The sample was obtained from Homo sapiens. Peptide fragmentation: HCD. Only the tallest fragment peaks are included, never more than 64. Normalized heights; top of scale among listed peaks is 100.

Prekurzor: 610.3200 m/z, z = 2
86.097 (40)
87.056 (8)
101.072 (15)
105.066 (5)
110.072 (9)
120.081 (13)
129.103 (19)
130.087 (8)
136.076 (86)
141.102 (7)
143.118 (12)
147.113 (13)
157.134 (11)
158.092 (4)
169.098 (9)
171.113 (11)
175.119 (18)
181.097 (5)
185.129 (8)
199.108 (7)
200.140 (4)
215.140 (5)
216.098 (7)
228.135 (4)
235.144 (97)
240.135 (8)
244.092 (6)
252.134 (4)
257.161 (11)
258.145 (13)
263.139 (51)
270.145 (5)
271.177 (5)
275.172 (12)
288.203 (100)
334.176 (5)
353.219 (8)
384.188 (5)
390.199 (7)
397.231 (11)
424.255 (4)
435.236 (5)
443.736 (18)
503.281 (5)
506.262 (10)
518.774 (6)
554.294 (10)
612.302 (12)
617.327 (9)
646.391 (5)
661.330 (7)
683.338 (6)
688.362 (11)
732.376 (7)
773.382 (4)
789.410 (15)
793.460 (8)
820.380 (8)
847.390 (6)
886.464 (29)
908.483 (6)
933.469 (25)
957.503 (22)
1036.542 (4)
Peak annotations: 147.113 -> y1; 275.172 -> y2; 390.199 -> y3; 503.281 -> y4; 617.327 -> y5; 688.362 -> y6; 789.410 -> y7; 886.464 -> y8; 443.736 -> y8++; 957.503 -> y9; 263.139 -> b2; 334.176 -> b3; 129.103 -> y1-H2O; 130.087 -> y1-NH3; 257.161 -> y2-H2O; 258.145 -> y2-NH3; 235.144 -> a2; 141.102 -> int(AP-CO); 143.118 -> int(VA-CO); 169.098 -> int(AP); 171.113 -> int(VA); 181.097 -> int(PT-H2O); 199.108 -> int(PT); 200.140 -> int(NL-CO); 216.098 -> int(DQ-CO); 228.135 -> int(NL); 244.092 -> int(DQ); 252.134 -> int(APT-H2O); 270.145 -> int(APT); 384.188 -> int(PTAN); 612.302 -> int(PTANLD); 86.097 -> Imm-L/I; 87.056 -> Imm-N; 101.072 -> Imm-Q; 136.076 -> Imm-Y
Call: YVAPTANLDQK [99%]
Molecular formula: C54H86N14O18
Monoisotopic mass: 1218.6245 Da
Precursor error: +0.8 ppm
Explained intensity: 64%
Protein: Staphylococcal nuclease domain-containing protein 1 (SND1, Q7KZF4)
Species: Homo sapiens
Measured neutral mass: 1218.625 Da
Residues the ladder does not order: Y1-V2